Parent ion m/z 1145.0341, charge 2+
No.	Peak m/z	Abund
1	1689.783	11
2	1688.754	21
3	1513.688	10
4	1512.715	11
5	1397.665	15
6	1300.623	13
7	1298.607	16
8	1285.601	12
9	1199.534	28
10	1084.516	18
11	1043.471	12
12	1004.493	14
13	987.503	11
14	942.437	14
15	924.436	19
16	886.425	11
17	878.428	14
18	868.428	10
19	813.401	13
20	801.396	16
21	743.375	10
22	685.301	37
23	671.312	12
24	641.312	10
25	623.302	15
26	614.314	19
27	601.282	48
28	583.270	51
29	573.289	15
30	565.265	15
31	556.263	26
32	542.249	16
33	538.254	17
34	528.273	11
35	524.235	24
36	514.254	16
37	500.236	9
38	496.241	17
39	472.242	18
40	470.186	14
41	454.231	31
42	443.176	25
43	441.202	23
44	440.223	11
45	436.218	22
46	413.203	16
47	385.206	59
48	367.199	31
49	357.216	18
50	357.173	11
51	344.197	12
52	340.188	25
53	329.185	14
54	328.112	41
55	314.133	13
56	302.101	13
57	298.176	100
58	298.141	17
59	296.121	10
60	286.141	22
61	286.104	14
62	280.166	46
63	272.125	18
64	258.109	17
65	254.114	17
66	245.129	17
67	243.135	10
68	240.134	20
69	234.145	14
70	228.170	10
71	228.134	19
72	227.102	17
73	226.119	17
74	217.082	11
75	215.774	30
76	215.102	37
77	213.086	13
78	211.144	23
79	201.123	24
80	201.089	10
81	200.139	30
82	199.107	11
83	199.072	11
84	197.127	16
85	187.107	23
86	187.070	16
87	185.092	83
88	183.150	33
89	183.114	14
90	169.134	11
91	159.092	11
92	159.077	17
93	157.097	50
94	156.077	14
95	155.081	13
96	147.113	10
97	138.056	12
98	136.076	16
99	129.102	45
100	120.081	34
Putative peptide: SPLSSEPSEELEKEAADVVDAS, medium
Precursor neutral mass: 2288.054 Da
Assignments: 157.097 -> a2, 159.077 -> y2-H2O, 185.092 -> b2, 254.114 -> internal EAA-H2O, 258.109 -> internal AAD, 272.125 -> internal EAA, 280.166 -> b3-H2O, 286.141 -> internal ADV, 298.176 -> b3, 314.133 -> internal SEP, 329.185 -> internal KEA, 357.216 -> a4, 367.199 -> b4-H2O, 385.206 -> b4, 443.176 -> internal EPSE, 454.231 -> b5-H2O, 472.242 -> b5, 514.254 -> internal PLSSE, 556.263 -> internal PSEEL, 573.289 -> a6, 583.270 -> b6-H2O, 601.282 -> b6, 685.301 -> internal PSEELE, 1004.493 -> y10, 1043.471 -> b10, 1285.601 -> b12

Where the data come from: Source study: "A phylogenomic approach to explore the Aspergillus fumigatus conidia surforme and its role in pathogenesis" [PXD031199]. The sample: material: conidial surface peptides (trypsin shaving); medium: potato dextrose agar. Proteolytic enzyme: trypsin. Tandem mass spectra were obtained on Q Exactive HF.